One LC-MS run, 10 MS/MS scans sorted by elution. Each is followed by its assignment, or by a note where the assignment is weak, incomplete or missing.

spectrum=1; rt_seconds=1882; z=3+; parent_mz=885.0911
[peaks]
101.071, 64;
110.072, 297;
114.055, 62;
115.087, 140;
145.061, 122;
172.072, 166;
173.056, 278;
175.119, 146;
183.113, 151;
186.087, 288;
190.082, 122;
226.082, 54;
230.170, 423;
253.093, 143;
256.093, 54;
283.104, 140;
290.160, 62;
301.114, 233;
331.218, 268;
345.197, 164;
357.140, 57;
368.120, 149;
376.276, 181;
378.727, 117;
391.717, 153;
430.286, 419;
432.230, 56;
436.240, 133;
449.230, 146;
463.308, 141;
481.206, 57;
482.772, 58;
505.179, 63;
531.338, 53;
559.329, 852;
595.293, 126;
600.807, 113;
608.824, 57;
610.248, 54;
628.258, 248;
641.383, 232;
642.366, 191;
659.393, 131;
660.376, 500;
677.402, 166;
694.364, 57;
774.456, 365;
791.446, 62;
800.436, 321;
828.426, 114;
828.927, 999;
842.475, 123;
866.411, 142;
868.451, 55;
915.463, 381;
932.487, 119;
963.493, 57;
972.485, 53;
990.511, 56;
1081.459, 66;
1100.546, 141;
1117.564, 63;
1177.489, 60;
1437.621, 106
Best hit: [TMT6plex]-TVETR[Deamidated]DGQVINETSQHHDDLE
Certainty: 40%
Fragment matches: [(101.07, "imm. Q"), (110.07, "imm. H"), (145.06, "internal DG-CO"), (173.06, "internal DG"), (186.09, "internal GQ"), (230.17, "intact tag"), (253.09, "internal HD"), (301.11, "internal DGQ"), (331.22, "b1"), (368.12, "internal HDD"), (430.29, "b2"), (481.21, "internal HDDL"), (505.18, "internal HHDD"), (531.34, "a3"), (559.33, "b3"), (608.82, "b9++"), (610.25, "y5-H2O"), (628.26, "y5"), (642.37, "b4-H2O"), (660.38, "b4"), (800.44, "b5-NH3"), (828.43, "b13-H2O++"), (828.93, "b13-NH3++"), (915.46, "b6-NH3"), (932.49, "b6"), (972.49, "b7-NH3"), (1081.46, "y9"), (1100.55, "b8-NH3"), (1117.56, "b8"), (1437.62, "y12")]

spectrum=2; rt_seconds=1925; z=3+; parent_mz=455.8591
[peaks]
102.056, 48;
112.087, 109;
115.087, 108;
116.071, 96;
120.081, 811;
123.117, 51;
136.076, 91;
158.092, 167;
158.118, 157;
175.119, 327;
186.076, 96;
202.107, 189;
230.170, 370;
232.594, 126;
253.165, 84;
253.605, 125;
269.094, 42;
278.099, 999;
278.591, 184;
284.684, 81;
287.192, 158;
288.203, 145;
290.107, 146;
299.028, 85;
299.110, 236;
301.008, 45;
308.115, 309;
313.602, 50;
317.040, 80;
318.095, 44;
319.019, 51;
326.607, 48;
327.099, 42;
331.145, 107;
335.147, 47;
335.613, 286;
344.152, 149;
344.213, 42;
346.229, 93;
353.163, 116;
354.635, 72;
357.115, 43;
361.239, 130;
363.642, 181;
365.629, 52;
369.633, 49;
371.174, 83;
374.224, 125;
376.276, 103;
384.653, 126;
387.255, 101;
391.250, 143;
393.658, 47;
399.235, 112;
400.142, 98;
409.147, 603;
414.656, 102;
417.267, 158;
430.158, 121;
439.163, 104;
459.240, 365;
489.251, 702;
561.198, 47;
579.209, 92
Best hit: [TMT6plex]-GSDFDC[Carbamidomethyl]ELR plus a calcium ion in place of two protons (+37.947 Da), site not determined
Certainty: 90%
Protein: Heterogeneous nuclear ribonucleoprotein K (Hnrnpk, P61979)
Organism: Mus musculus
Fragment matches: [(112.09, "imm. R-NH3"), (120.08, "imm. F"), (158.09, "y1-NH3"), (175.12, "y1"), (230.17, "intact tag"), (287.19, "b1"), (288.20, "y2"), (299.11, "y4-H2O++"), (308.12, "y4++"), (346.23, "a2"), (357.12, "y5-NH3++"), (365.63, "y5++"), (374.22, "b2"), (430.16, "y6-H2O++"), (439.16, "y6++"), (489.25, "b3")]

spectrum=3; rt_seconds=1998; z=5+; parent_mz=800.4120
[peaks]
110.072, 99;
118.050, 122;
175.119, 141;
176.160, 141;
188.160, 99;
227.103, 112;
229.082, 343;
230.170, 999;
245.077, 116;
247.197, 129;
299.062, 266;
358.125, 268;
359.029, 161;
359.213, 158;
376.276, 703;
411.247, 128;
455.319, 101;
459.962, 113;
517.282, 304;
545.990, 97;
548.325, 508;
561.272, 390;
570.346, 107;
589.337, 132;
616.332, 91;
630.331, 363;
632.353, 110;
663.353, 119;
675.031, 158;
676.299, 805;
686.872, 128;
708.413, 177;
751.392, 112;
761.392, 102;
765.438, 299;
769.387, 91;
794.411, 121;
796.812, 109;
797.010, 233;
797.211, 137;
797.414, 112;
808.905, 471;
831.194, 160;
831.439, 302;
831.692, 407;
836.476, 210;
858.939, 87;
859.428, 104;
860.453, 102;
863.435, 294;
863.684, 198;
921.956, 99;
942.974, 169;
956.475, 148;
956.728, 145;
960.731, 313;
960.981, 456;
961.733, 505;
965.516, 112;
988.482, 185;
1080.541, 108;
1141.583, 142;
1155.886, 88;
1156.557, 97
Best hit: [TMT6plex]-ESDDK[TMT6plex]PEIEDVGSDEEEEEK[TMT6plex]K[TMT6plex]DGDK[TMT6plex] isolated at M+1
Certainty: 99%
Calculated monoisotopic mass: 3996.0197 Da
Explained intensity: 48%
Bonds covered: 16 of 24
Protein: Heat shock protein HSP 90-alpha (Hsp90aa1, P07901)
Organism: Mus musculus
Fragment matches: [(230.17, "intact tag"), (359.21, "b1"), (376.28, "y1"), (459.96, "y6+++"), (517.28, "b5++"), (545.99, "y8+++"), (548.33, "y3"), (561.27, "b3"), (570.35, "internal DK[TMT6plex]P"), (630.33, "b7++"), (663.35, "y4"), (675.03, "y11+++"), (676.30, "b4"), (686.87, "b8++"), (751.39, "b9++"), (761.39, "y14+++"), (794.41, "y15+++"), (796.81, "prec-NH3^5"), (797.01, "prec-NH3^5 M+1"), (797.21, "prec-NH3^5 M+2"), (797.41, "prec-NH3^5 M+3"), (808.91, "b10++"), (921.96, "b13-NH3++"), (956.48, "y19+++"), (1141.58, "y14++")]

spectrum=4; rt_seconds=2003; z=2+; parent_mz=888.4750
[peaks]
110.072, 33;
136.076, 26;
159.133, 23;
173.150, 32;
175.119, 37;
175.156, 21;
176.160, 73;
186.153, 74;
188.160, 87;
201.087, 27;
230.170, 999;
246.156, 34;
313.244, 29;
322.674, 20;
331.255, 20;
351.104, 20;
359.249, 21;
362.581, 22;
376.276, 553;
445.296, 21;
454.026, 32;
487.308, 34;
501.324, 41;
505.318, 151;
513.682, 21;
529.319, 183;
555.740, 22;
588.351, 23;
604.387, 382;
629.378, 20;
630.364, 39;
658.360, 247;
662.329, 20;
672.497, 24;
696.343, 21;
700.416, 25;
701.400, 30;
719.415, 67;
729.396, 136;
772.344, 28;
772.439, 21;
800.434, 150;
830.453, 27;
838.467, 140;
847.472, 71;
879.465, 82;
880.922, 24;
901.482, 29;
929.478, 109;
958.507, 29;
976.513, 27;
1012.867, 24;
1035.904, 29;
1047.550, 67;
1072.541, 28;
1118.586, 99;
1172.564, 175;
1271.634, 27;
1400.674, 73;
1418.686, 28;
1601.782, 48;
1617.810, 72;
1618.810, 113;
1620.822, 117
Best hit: [TMT6plex]-AK[Succinyl]EAAEQDVEK[TMT6plex]
Certainty: 90%
Calculated monoisotopic mass: 1774.9355 Da
Explained intensity: 73%
Bonds covered: 9 of 10
Protein: Large ribosomal subunit protein eL13 (Rpl13, P47963)
Organism: Mus musculus
Fragment matches: [(201.09, "internal EA"), (230.17, "intact tag"), (359.25, "y1-NH3"), (376.28, "y1"), (487.31, "y2-H2O"), (501.32, "a2"), (505.32, "y2"), (529.32, "b2"), (604.39, "y3"), (630.36, "a3"), (658.36, "b3"), (701.40, "y4-H2O"), (719.42, "y4"), (729.40, "b4"), (772.44, "a5"), (800.43, "b5"), (847.47, "y5"), (879.47, "prec-H2O++"), (901.48, "a6"), (929.48, "b6"), (958.51, "y6-H2O"), (976.51, "y6"), (1047.55, "y7"), (1118.59, "y8"), (1172.56, "b8"), (1271.63, "b9"), (1400.67, "b10")]

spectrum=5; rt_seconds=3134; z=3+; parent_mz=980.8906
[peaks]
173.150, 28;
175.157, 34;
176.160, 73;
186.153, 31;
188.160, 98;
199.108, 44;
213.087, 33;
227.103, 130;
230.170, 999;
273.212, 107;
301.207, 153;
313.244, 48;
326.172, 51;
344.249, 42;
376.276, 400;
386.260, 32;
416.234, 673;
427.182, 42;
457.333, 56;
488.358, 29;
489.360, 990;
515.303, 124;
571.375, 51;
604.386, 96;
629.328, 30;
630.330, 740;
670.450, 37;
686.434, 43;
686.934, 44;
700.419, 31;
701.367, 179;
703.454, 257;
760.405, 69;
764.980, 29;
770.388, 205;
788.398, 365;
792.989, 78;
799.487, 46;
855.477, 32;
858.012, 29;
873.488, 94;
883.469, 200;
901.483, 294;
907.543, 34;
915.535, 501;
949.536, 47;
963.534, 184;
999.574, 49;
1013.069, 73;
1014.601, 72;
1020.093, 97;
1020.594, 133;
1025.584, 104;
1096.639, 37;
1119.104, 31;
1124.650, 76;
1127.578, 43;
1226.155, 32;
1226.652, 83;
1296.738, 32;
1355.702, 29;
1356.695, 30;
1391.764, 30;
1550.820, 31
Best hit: [TMT6plex]-ADVDASLPEVEGGVK[TMT6plex]VPDVDIK[TMT6plex] isolated at M+1
Certainty: 99%
Calculated monoisotopic mass: 2938.6472 Da
Explained intensity: 87%
Bonds covered: 17 of 21
Protein: AHNAK nucleoprotein (Ahnak, E9Q616)
Organism: Mus musculus
Fragment matches: [(199.11, "internal PE-CO"), (213.09, "internal PD"), (227.10, "internal PE"), (230.17, "intact tag"), (273.21, "a1"), (301.21, "b1"), (326.17, "internal PEV"), (376.28, "y1"), (416.23, "b2"), (427.18, "internal PDVD"), (457.33, "internal VK[TMT6plex]"), (489.36, "y2"), (515.30, "b3"), (571.38, "internal GGVK[TMT6plex]"), (604.39, "y3"), (630.33, "b4"), (686.43, "y8++"), (686.93, "y8++ M+1"), (701.37, "b5"), (703.45, "y4"), (760.41, "a6"), (770.39, "b6-H2O"), (788.40, "b6"), (792.99, "y11++"), (873.49, "a7"), (883.47, "b7-H2O"), (901.48, "b7"), (915.54, "y6"), (963.53, "b15++"), (1013.07, "b16++"), (1014.60, "y7"), (1020.09, "y15++"), (1020.59, "y15++ M+1"), (1119.10, "b18++"), (1127.58, "b9"), (1226.16, "b20++"), (1226.65, "b10")]

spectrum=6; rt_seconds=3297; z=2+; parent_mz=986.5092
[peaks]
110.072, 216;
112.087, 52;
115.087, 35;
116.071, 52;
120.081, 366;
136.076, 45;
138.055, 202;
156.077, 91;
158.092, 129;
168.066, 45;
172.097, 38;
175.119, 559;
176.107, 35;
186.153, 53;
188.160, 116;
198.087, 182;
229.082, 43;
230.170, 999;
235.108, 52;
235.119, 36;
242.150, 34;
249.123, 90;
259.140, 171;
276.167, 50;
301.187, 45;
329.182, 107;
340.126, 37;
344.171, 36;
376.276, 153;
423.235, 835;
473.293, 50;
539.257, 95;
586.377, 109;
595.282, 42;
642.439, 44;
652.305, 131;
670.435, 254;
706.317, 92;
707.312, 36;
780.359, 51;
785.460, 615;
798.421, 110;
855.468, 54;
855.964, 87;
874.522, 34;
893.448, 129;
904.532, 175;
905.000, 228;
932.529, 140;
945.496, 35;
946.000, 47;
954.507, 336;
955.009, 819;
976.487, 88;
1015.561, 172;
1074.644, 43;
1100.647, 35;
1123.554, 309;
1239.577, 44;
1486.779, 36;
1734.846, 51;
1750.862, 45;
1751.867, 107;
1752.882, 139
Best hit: [TMT6plex]-VIK[Succinyl]DFM[Oxidation]IQGGDFTR
Certainty: 90%
Calculated monoisotopic mass: 1970.9975 Da
Explained intensity: 58%
Bonds covered: 10 of 13
Protein: Peptidyl-prolyl cis-trans isomerase B (Ppib, P24369)
Organism: Mus musculus
Fragment matches: [(112.09, "imm. R-NH3"), (120.08, "imm. F"), (158.09, "y1-NH3"), (175.12, "y1"), (230.17, "intact tag"), (259.14, "y2-NH3"), (276.17, "y2"), (423.24, "y3"), (595.28, "y5"), (642.44, "a3"), (652.31, "y6"), (670.44, "b3"), (780.36, "y7"), (785.46, "b4"), (893.45, "y8"), (904.53, "a5"), (932.53, "b5"), (954.51, "prec-CH4SO++"), (976.49, "y9-CH4SO"), (1015.56, "b6-CH4SO"), (1123.55, "y10-CH4SO")]

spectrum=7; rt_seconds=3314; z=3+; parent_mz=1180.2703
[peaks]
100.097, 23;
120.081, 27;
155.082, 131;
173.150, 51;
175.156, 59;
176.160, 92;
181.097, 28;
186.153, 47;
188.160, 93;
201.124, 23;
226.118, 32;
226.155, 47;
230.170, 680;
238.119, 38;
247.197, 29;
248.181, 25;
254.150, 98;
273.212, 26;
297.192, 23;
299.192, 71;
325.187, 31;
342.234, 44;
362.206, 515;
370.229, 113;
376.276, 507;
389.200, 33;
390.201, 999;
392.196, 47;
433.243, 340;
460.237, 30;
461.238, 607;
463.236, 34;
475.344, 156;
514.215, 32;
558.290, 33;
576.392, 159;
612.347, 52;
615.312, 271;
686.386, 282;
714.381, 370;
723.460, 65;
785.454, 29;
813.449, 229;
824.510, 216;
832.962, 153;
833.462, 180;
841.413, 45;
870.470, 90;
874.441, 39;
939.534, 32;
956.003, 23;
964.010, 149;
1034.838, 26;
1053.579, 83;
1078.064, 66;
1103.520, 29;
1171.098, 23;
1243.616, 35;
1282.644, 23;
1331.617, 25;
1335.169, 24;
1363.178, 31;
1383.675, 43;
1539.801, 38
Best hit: [TMT6plex]-C[Carbamidomethyl]APGVVGPTEADIDFDIIRNDNDTFTVK[TMT6plex] isolated at M+1
Certainty: 99%
Calculated monoisotopic mass: 3536.7863 Da
Explained intensity: 84%
Bonds covered: 19 of 27
Protein: Filamin-A (Flna, Q8BTM8)
Organism: Mus musculus
Fragment matches: [(120.08, "imm. F"), (155.08, "internal PG"), (201.12, "internal TV"), (226.12, "internal APG"), (230.17, "intact tag"), (254.15, "internal PGV"), (325.19, "internal APGV"), (362.21, "a1"), (376.28, "y1"), (390.20, "b1"), (433.24, "a2"), (461.24, "b2"), (475.34, "y2"), (514.22, "internal PTEAD"), (558.29, "b3"), (576.39, "y3"), (615.31, "b4"), (686.39, "a5"), (714.38, "b5"), (723.46, "y4"), (785.45, "a6"), (813.45, "b6"), (824.51, "y5"), (832.96, "y12++"), (833.46, "y12++ M+1"), (870.47, "b7"), (939.53, "y6"), (964.01, "y14++"), (1053.58, "y7"), (1078.06, "y16++"), (1171.10, "y18++"), (1282.64, "y9"), (1363.18, "y22++"), (1383.68, "b12")]

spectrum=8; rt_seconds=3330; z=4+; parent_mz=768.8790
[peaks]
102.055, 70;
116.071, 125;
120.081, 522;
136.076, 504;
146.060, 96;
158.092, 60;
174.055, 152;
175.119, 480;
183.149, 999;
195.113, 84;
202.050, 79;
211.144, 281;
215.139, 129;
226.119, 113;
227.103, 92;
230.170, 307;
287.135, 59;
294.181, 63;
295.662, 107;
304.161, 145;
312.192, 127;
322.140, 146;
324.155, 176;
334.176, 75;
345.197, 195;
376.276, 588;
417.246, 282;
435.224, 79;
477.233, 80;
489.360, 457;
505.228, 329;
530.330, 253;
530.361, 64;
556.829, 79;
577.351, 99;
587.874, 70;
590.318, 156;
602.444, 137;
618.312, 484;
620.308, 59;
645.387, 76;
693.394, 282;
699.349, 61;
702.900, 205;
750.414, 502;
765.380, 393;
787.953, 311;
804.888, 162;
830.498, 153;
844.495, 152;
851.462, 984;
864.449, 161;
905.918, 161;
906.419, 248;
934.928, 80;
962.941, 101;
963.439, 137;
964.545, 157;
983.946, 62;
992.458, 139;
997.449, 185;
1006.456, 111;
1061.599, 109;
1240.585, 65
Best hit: [TMT6plex]-DC[Carbamidomethyl]IFVAW[Trp->Kynurenin]DRPDSDGGSPITGYLIER
Certainty: 85%
Calculated monoisotopic mass: 3071.4861 Da
Explained intensity: 72%
Bonds covered: 18 of 24
Protein: Titin (Ttn, A2ASS6)
Organism: Mus musculus
Fragment matches: [(102.06, "imm. E"), (120.08, "imm. F"), (136.08, "imm. Y"), (158.09, "y1-NH3"), (175.12, "y1"), (183.15, "internal PI-CO"), (211.14, "internal PI"), (215.14, "internal IT"), (230.17, "intact tag"), (287.14, "y2-NH3"), (294.18, "internal PIT-H2O"), (304.16, "y2"), (312.19, "internal PIT"), (322.14, "internal TGY"), (334.18, "internal GYL"), (345.20, "b1"), (417.25, "y3"), (435.22, "internal ITGY"), (477.23, "a2"), (505.23, "b2"), (530.33, "y4"), (590.32, "a3"), (618.31, "b3"), (693.39, "y5"), (750.41, "y6"), (765.38, "b4"), (804.89, "b11++"), (851.46, "y7"), (864.45, "b5"), (905.92, "b13++"), (906.42, "b13++ M+1"), (962.94, "b15++"), (963.44, "b15++ M+1"), (964.55, "y8"), (997.45, "b16-H2O++"), (1006.46, "b16++"), (1061.60, "y9"), (1240.59, "b8")]

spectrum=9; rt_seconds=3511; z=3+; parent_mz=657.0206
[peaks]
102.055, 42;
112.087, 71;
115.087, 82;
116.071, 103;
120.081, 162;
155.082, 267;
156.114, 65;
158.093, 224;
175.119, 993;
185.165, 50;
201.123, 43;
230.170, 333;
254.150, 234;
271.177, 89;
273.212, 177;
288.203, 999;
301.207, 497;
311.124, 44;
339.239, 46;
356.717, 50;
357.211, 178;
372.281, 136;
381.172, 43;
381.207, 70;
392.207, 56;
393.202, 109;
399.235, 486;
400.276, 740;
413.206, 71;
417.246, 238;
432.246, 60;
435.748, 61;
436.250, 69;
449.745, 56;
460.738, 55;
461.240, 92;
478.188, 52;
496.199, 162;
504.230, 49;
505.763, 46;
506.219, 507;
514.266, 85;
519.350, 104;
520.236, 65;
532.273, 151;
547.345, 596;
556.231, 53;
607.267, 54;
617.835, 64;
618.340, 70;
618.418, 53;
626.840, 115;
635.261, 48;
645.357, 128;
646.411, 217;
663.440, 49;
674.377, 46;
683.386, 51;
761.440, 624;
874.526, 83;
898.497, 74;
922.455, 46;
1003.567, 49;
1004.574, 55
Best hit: no reliable match

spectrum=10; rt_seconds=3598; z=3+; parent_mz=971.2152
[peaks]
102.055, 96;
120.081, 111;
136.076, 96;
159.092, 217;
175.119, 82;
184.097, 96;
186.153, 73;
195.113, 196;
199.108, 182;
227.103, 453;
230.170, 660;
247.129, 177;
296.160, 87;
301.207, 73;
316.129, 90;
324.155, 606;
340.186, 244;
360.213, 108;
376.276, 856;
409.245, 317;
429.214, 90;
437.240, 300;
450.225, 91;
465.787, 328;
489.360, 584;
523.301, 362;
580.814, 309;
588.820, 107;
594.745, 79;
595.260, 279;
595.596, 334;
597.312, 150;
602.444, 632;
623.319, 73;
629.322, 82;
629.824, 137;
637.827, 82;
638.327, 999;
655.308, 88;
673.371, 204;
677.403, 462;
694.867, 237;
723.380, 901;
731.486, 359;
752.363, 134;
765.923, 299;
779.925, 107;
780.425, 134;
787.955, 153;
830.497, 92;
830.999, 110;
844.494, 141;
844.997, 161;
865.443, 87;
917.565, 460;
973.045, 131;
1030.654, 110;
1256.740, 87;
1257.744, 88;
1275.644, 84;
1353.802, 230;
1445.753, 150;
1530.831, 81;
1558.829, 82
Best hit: [TMT6plex]-K[Succinyl]K[TMT6plex]DDDDLGIPPEIWELLK[TMT6plex]
Certainty: 90%
Calculated monoisotopic mass: 2910.6199 Da
Explained intensity: 74%
Bonds covered: 14 of 17
Protein: Myosin-binding protein C, fast-type (Mybpc2, Q5XKE0)
Organism: Mus musculus
Fragment matches: [(102.06, "imm. E"), (159.09, "imm. W"), (195.11, "internal PP"), (199.11, "internal PE-CO"), (227.10, "internal PE"), (230.17, "intact tag"), (316.13, "internal WE"), (324.16, "internal PPE"), (340.19, "internal PEI"), (376.28, "y1"), (429.21, "internal EIW"), (437.24, "internal IPPE"), (465.79, "b3++"), (489.36, "y2"), (523.30, "b4++"), (580.81, "b5++"), (602.44, "y3"), (623.32, "internal PPEIW"), (629.32, "b6-H2O++"), (638.33, "b6++"), (655.31, "internal PEIWE"), (677.40, "y9++"), (694.87, "b7++"), (723.38, "b8++"), (731.49, "y4"), (752.36, "internal PPEIWE"), (779.93, "b9++"), (780.43, "b9++ M+1"), (917.57, "y5"), (1030.65, "y6"), (1256.74, "y8"), (1257.74, "y8 M+1"), (1275.64, "b6"), (1353.80, "y9"), (1445.75, "b8"), (1558.83, "b9")]

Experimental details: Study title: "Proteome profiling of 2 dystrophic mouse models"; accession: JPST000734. In terms of species, the sample is from Mus musculus. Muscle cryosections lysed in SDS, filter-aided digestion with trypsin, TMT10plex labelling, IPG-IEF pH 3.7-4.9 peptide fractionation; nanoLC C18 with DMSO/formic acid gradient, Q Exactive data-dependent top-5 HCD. Conditions of this sample: strain: C57BL/6 background; material: tibialis anterior muscle; health: mixed: healthy and Duchenne muscular dystrophy models; time: 80 weeks of age; multiplexed genotypes: wild type, mdx, mdx52 (3 mice each); fraction: IEF fraction 14. Peptides were generated by digestion with trypsin. Mass spectrometer: Q Exactive. Fragmentation method: HCD.